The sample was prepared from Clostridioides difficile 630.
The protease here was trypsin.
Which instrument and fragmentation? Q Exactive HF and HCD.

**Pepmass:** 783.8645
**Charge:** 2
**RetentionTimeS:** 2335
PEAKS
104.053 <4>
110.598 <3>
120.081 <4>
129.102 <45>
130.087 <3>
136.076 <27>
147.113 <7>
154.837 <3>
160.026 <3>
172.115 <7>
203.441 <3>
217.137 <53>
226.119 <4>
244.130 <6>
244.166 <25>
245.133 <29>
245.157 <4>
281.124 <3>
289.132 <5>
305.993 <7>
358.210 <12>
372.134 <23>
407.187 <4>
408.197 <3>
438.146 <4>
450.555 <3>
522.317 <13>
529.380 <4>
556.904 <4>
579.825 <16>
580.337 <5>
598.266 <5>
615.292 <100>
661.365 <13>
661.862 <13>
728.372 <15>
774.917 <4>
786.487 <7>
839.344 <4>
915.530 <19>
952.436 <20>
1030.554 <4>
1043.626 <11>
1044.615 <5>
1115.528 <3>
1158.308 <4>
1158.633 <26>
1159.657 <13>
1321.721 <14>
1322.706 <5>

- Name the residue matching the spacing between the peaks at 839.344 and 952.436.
  The match is leucine or isoleucine (L/I): gap 113.092, residue mass 113.084.

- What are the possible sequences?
  KC[Carbamidomethyl]YNC[Carbamidomethyl]LIPC[Carbamidomethyl]NPK (99%)

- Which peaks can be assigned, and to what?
  147.113: y1
244.166: y2
358.210: y3
615.292: y5
728.372: y6
1115.528: y9
289.132: b2
839.344: b6
952.436: b7
129.102: y1-H2O
130.087: y1-NH3
598.266: y5-NH3
372.134: internal PC[Carbamidomethyl]N
438.146: internal C[Carbamidomethyl]YN
136.076: imm. Y

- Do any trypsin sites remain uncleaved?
  The sequence shows 1: after K1.